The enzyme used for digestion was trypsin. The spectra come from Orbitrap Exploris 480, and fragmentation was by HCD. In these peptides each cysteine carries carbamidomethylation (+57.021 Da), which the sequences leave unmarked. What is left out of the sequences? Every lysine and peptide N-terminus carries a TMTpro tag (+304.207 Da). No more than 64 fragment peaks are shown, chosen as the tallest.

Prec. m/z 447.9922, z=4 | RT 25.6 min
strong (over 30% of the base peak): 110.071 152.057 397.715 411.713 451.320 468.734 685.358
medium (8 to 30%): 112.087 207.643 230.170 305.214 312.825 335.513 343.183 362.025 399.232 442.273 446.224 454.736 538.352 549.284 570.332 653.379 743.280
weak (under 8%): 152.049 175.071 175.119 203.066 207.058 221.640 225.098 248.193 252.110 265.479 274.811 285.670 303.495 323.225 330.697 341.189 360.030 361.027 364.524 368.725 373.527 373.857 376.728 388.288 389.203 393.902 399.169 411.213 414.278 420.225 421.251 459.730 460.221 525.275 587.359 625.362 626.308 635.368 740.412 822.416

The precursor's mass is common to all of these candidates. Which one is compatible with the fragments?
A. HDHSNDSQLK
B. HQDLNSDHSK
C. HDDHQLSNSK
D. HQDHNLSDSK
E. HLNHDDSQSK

D, namely HQDHNLSDSK.

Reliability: secure, 99%
Labelled peaks: 110.07: immonium H; 175.07: internal-SD-28; 203.07: internal-SD; 221.64: b(1)^2+; 252.11: internal-HN; 274.81: b(4)^3+; 285.67: b(2)^2+; 305.21: whole tag; 312.83: b(5)^3+; 343.18: b(3)^2+; 411.71: b(4)^2+; 414.28: a(1); 442.27: b(1); 451.32: y(1); 459.73: b(5)-18^2+; 460.22: b(5)-17^2+; 468.73: b(5)^2+; 525.28: b(6)^2+; 538.35: y(2); 570.33: b(2); 626.31: b(8)^2+; 635.37: y(3)-18; 653.38: y(3); 685.36: b(3); 740.41: y(4); 822.42: b(4)